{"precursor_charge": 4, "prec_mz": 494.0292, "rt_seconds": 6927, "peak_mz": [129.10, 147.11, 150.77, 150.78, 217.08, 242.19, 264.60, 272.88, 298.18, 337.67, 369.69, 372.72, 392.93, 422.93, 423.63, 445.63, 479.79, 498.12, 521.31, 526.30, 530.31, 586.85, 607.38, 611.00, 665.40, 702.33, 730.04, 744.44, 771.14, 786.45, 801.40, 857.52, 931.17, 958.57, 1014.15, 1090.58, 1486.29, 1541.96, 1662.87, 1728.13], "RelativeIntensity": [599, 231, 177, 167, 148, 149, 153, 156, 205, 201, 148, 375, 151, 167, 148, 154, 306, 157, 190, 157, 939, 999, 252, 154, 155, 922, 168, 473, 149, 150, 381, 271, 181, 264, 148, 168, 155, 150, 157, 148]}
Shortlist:
1. LKTDDEVLTTLHSLLFK: firm, 99%
PTMs: none | Calculated monoisotopic mass: 1972.0881 Da | Error: -0.2 ppm | Backbone bonds with an ion: 9 of 16 | Source protein: DEK-C domain-containing protein (CHLRE_12g513150v5, A8JH97) | Location: 91-107 | Precursor neutral mass: 1972.088 Da
Peaks accounted for: 147.11 [y1], 607.38 [y5], 744.44 [y6], 372.72 [y6(2+)], 857.52 [y7], 958.57 [y8], 479.79 [y8(2+)], 530.31 [y9(2+)], 586.85 [y10(2+)], 242.19 [b2], 702.33 [b6], 801.40 [b7], 129.10 [y1-H2O], 521.31 [y9-H2O(2+)], 217.08 [int. TD]

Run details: organism=Chlamydomonas reinhardtii. The protein sample was treated with trypsin for digestion. The peptides were measured on Orbitrap Fusion.